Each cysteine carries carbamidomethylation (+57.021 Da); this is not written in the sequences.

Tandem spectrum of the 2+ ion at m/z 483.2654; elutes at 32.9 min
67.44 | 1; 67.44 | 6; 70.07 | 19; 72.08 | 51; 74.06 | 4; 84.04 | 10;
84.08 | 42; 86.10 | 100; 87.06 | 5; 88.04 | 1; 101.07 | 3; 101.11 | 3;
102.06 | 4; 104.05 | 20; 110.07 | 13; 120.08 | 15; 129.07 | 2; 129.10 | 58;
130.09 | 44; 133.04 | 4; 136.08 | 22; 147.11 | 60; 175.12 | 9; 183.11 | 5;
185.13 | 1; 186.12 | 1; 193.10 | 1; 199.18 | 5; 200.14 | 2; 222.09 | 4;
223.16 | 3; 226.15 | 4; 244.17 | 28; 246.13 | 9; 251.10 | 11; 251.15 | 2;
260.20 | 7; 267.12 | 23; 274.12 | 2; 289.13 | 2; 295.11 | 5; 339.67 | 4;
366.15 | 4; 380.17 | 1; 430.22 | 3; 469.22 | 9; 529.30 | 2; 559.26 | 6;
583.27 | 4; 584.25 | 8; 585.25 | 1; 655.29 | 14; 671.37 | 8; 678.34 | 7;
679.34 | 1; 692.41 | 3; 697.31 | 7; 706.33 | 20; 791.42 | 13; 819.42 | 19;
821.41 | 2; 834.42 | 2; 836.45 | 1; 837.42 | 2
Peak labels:
147.11 → y1
260.20 → y2
692.41 → y5
274.12 → b2
430.22 → b3
559.26 → b4
706.33 → b5
819.42 → b6
129.10 → y1-H2O
130.09 → y1-NH3
133.04 → a1
246.13 → a2
678.34 → a5
791.42 → a6
84.04 → immonium E-H2O
84.08 → immonium K-NH3
86.10 → immonium L/I
101.11 → immonium K
102.06 → immonium E
120.08 → immonium F
Candidate sequences:
1) CIREFLK (confidence 0.98)
Molecular formula: C43H72N12O11S; Precursor mass error: -0.2 ppm; Explained intensity: 57%; Backbone bonds with an ion: 5 of 6; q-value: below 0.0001; From protein: DNA-dependent protein kinase catalytic subunit (PRKDC, P78527)

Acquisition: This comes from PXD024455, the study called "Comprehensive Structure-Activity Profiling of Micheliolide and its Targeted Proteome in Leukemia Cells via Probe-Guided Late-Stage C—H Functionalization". Sample: Homo sapiens. The peptides result from digestion with trypsin. Spectra from Q Exactive Plus, fragmentation method HCD.